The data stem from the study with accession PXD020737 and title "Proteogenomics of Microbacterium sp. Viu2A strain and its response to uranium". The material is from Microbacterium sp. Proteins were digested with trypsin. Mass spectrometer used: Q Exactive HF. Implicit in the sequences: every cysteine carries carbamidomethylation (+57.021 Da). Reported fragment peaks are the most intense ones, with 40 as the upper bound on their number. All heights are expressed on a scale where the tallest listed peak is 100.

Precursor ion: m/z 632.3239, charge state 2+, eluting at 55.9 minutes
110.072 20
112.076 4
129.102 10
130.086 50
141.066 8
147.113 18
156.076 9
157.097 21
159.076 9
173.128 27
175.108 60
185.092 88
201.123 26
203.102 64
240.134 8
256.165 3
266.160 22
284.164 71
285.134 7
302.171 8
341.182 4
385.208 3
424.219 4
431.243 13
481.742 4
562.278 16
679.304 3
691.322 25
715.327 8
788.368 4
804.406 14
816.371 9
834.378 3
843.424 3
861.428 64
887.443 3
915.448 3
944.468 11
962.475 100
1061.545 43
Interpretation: TTVTGIEMFHK (prob. 0.99)
Molecular formula: C56H90N14O17S | Precursor error: +0.3 ppm | Bonds covered: 8 of 10 | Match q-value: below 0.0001 | Precursor neutral mass: 1262.633 Da | Residues whose order the peaks leave open: F9-H10
Fragment ions: 110.072 = imm(H), 129.102 = y1-18, 130.086 = y1-17, 141.066 = int(TG-18), 147.113 = y1, 159.076 = int(TG), 173.128 = int(TV-28), 175.108 = a2, 185.092 = b2-18, 201.123 = int(TV), 203.102 = b2, 266.160 = y2-18, 285.134 = int(FH), 302.171 = b3, 385.208 = b4-18, 431.243 = y3, 481.742 = y8(2+), 562.278 = y4, 691.322 = y5, 804.406 = y6, 843.424 = y7-18, 861.428 = y7, 944.468 = y8-18, 962.475 = y8, 1061.545 = y9